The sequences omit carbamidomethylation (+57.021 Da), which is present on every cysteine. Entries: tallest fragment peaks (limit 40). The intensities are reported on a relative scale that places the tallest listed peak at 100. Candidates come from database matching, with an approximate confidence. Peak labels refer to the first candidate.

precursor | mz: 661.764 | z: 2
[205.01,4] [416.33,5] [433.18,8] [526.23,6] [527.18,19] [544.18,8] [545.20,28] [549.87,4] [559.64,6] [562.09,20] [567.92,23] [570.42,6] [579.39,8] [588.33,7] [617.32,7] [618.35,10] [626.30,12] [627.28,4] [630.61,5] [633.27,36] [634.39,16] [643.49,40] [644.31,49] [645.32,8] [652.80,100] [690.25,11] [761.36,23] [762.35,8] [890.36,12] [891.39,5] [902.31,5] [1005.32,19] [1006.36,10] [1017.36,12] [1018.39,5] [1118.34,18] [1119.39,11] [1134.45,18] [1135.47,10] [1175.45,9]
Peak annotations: 205.01 = y2 | 633.27 = y6 | 761.36 = y7 | 890.36 = y8 | 1005.32 = y9 | 1134.45 = y10 | 567.92 = y10++ | 618.35 = y11++ | 433.18 = b4 | 562.09 = b5 | 690.25 = b6 | 902.31 = b8 | 1017.36 = b9 | 1118.34 = b10 | 1175.45 = b11 | 588.33 = b11++ | 544.18 = b5-H2O | 652.80 = p-H2O++ | 634.39 = y6 isotope | 762.35 = y7 isotope | 891.39 = y8 isotope | 1006.36 = y9 isotope | 1018.39 = b9 isotope | 1119.39 = b10 isotope | 1135.47 = y10 isotope
Top candidate: STEDEKPDDTGE - confident
Theoretical neutral mass: 1321.5157 Da
Intensity explained: 67%
Bonds covered: 10 of 11
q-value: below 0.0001
Residues the ladder does not order: P7-D8

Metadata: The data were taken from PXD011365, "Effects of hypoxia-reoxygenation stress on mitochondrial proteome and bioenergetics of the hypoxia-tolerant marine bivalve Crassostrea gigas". Biological source: Magallana gigas. Conditions of this sample: material: gill mitochondria; extract: phosphoprotein-enriched mitochondrial proteins. The proteins had been digested by trypsin. Low-resolution MS/MS; allow 0.5 m/z on fragment masses.